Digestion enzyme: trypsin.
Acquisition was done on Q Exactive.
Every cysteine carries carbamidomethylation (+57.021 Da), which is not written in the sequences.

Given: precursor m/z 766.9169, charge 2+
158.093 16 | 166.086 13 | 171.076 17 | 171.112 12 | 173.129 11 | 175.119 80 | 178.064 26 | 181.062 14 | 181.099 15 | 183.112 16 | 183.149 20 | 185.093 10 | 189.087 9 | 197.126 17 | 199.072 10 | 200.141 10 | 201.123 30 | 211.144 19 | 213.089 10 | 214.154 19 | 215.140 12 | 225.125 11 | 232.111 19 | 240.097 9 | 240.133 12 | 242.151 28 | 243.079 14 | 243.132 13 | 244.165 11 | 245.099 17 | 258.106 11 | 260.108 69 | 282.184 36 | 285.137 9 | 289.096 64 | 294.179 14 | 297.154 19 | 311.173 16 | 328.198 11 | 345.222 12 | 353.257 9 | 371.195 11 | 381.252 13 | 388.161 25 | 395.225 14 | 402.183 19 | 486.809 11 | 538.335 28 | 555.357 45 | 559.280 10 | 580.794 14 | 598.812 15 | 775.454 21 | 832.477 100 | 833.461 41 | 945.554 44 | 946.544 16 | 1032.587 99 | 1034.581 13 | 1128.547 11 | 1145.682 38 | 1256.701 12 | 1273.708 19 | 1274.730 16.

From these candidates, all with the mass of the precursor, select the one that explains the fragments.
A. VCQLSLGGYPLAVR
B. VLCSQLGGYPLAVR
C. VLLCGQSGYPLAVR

(A)
For the b and y ions, the match counts are 11 for A, 6 for B and 4 for C.

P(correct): 99%
Ions assigned:
158.093	y1-NH3
171.112	internal-LG
173.129	internal-LS-CO
175.119	y1
183.112	internal-LS-H2O
183.149	internal-PL-CO
201.123	internal-LS
211.144	internal-PL
214.154	internal-QL-CO
232.111	a2
242.151	internal-QL
260.108	b2
282.184	internal-PLA
289.096	internal-CQ
328.198	y3-NH3
345.222	y3
381.252	internal-PLAV
388.161	b3
402.183	internal-CQL
538.335	y5-NH3
555.357	y5
775.454	y7
832.477	y8
945.554	y9
1032.587	y10
1145.682	y11
1256.701	y12-NH3
1273.708	y12